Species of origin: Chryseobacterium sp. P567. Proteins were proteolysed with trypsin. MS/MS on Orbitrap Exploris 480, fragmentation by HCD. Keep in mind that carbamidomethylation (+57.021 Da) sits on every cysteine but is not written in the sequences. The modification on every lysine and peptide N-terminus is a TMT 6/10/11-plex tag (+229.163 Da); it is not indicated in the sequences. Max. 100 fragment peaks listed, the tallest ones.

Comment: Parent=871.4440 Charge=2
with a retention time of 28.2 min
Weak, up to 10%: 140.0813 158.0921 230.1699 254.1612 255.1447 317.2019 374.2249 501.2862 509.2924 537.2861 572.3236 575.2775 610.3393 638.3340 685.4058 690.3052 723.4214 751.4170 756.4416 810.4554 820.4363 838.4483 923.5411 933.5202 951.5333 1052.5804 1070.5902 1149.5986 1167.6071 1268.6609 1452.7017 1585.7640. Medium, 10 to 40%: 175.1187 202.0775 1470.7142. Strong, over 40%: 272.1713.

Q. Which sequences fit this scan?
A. SGYTLSLTN(+0.98)TSDPR [0.99]

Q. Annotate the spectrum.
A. 158.0921 -> y1-NH3, 175.1187 -> y1, 230.1699 -> whole tag, 254.1612 -> y2-H2O, 255.1447 -> y2-NH3, 272.1713 -> y2, 317.2019 -> b1, 374.2249 -> b2, 509.2924 -> a3, 537.2861 -> b3, 575.2775 -> y5, 610.3393 -> a4, 638.3340 -> b4, 690.3052 -> y6, 723.4214 -> a5, 751.4170 -> b5, 810.4554 -> a6, 820.4363 -> b6-H2O, 838.4483 -> b6, 923.5411 -> a7, 933.5202 -> b7-H2O, 951.5333 -> b7, 1052.5804 -> b8, 1149.5986 -> b9-H2O, 1167.6071 -> b9, 1268.6609 -> b10, 1452.7017 -> b12-H2O, 1470.7142 -> b12